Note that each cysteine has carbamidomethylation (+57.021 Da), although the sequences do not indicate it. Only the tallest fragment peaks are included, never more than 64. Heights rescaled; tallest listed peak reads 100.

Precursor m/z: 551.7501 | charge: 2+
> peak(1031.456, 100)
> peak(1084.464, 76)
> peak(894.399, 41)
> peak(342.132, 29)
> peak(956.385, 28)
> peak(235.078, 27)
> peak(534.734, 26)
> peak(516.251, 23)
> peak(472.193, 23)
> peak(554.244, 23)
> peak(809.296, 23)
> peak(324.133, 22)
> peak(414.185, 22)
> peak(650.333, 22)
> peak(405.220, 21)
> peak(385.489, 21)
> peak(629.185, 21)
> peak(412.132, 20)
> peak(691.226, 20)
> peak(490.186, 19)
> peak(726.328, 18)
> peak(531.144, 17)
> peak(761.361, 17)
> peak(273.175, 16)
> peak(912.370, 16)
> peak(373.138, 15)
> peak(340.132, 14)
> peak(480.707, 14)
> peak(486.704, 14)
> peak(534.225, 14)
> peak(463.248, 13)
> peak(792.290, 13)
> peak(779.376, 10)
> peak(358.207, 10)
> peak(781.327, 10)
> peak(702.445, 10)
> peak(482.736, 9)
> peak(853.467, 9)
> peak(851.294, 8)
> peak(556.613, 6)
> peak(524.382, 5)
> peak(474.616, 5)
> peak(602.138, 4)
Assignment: AHDENNQFK (prob. 99%)
PTMs: none; Formula: C46H67N15O17; Calculated monoisotopic mass: 1101.4839 Da; Precursor error: +1.6 ppm; Bonds covered: 5 of 8; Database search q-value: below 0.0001; Protein match: Small ribosomal subunit protein uS17 (rpsQ, Q57CR7); Residues: 44-52
Matched peaks:
650.333,y5
779.376,y6
894.399,y7
1031.456,y8
324.133,b3
956.385,b8
405.220,y3-17
761.361,y6-18
792.290,b7-17

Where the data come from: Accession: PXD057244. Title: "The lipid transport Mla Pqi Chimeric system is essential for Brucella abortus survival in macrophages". The analysed material came from Brucella abortus. Sample details: material: cell lysate; extract: Strep-tag affinity pull-down of MpcA (MagStrep XT beads). The peptides result from digestion with trypsin. Instrument: timsTOF Pro.